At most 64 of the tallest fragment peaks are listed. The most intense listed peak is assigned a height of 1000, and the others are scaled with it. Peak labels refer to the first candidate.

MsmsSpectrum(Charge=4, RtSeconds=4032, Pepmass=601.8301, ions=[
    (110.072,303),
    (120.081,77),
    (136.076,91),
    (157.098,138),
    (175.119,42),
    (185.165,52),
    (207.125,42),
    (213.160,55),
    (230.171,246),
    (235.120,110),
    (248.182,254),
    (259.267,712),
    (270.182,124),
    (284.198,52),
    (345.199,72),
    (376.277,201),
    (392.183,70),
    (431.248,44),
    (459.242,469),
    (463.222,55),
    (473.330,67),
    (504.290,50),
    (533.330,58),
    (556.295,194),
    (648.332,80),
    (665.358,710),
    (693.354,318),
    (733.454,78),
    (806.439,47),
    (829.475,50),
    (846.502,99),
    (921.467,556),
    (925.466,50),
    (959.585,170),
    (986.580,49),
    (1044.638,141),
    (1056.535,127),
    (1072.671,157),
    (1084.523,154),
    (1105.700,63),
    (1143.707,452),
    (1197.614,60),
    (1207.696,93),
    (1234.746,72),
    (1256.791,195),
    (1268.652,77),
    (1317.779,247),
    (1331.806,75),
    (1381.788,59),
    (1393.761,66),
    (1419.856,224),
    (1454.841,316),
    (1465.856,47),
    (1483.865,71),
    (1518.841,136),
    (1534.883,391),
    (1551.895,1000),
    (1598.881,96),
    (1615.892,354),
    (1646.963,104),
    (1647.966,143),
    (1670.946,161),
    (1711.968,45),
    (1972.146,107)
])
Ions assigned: 175.119: y1; 1207.696: y9; 1483.865: y11; 1598.881: y12; 1711.968: y13; 345.199: b1; 459.242: b2; 556.295: b3; 693.354: b4; 806.439: b5; 921.467: b6; 1084.523: b7; 1197.614: b8; 1268.652: b9; 846.502: y6-CH4SO; 959.585: y7-CH4SO; 1072.671: y8-CH4SO; 1143.707: y9-CH4SO; 1256.791: y10-CH4SO; 1419.856: y11-CH4SO; 1465.856: y11-H2O; 1534.883: y12-CH4SO; 1647.966: y13-CH4SO; 431.248: a2; 665.358: a4; 1056.535: a7; 392.183: internal LDY; 463.222: internal DYIA; 110.072: imm(H); 136.076: imm(Y); 230.171: cleaved tag
Potential peptides:
1. (tmt)-DNPHLDYIAILSM(ox)GSK(tmt)R: 99%
Formula: C100[13C]8H176N26[15N]2O31S
Theoretical neutral mass: 2403.2986 Da
Share of listed intensity explained: 53%
Cleavages seen: 10 of 16
Neutral mass: 2403.291 Da

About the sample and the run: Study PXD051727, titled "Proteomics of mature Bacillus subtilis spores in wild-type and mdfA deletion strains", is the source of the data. Source organism: Bacillus subtilis PY79. Sample conditions: strain: PY79; material: mature spores; extract: high pH reversed-phase peptide fraction; fraction: 6. Digestion was done with trypsin. Tandem mass spectra were obtained on Orbitrap Fusion.